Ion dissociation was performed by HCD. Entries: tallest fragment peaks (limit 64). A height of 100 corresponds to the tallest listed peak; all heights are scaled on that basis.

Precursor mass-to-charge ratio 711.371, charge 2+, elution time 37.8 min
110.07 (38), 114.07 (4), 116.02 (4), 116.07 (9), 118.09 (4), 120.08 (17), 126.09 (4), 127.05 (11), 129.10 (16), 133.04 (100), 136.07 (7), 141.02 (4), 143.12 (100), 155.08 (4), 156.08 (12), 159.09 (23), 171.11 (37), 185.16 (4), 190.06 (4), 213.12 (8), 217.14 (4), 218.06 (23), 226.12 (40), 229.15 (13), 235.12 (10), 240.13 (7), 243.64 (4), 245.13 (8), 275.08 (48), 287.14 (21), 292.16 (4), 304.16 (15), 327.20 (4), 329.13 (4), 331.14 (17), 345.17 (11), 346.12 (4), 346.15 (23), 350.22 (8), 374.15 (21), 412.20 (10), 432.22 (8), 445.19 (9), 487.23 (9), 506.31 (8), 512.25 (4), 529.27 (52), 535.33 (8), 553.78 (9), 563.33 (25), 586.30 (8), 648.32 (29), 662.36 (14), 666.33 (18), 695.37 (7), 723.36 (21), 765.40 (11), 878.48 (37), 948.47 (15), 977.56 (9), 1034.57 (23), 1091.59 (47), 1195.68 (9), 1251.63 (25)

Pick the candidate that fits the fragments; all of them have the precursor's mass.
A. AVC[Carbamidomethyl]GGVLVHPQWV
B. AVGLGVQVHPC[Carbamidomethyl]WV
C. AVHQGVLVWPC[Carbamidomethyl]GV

AVC[Carbamidomethyl]GGVLVHPQWV, candidate A.

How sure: very high, 99%
What each peak is:
  133.04 imm C(cam)
  143.12 a2
  529.27 y4
  275.08 internal C[Carbamidomethyl]GG
  1091.59 y10
  226.12 internal PQ
  110.07 imm H
  878.48 y7
  171.11 b2
  1251.63 y11
  159.09 imm W
  218.06 internal C[Carbamidomethyl]G
  1034.57 y9
  374.15 internal VC[Carbamidomethyl]GG
  666.33 y5
  331.14 b3
  304.16 y2
  765.40 y6
  235.12 internal HP
  412.20 internal PQW
  445.19 b5
  977.56 y8
  432.22 y3
  350.22 internal LVH
  118.09 y1
  190.06 internal C[Carbamidomethyl]G-28
  512.25 y4-17
  327.20 internal GGVL